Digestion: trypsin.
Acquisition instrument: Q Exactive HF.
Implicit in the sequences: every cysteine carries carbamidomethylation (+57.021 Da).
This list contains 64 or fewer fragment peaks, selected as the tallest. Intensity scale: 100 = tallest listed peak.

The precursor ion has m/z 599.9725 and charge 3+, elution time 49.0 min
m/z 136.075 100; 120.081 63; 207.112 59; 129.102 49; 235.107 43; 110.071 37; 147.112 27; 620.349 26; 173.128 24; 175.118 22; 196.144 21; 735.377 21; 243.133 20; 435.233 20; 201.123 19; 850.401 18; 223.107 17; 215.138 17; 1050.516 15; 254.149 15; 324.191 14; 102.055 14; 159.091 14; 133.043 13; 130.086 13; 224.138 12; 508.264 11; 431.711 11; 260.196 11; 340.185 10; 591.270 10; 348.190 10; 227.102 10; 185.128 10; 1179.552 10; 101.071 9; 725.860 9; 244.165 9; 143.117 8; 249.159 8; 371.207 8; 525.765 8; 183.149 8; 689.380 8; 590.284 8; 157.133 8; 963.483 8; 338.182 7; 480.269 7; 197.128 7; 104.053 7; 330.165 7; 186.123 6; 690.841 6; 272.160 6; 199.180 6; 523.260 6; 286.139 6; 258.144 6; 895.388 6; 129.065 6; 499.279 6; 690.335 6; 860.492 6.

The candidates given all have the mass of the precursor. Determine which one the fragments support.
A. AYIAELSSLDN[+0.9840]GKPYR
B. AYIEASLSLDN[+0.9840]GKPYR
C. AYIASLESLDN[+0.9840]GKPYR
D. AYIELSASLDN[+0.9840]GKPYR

Choose C, AYIASLESLDN[+0.9840]GKPYR.

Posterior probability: 0.99
Fragment ions:
mz,ion
102.055,imm. E
136.075,imm. Y
175.118,y1
207.112,a2
235.107,b2
254.149,int(IAS-18)
272.160,int(IAS)
330.165,int(SLE)
338.182,y2
348.190,b3
435.233,y3
525.765,y9^2+
590.284,y10^2+
620.349,y5
690.335,y12^2+
690.841,y12^2+ M+1
725.860,y13^2+
735.377,y6
850.401,y7
963.483,y8
1050.516,y9
1179.552,y10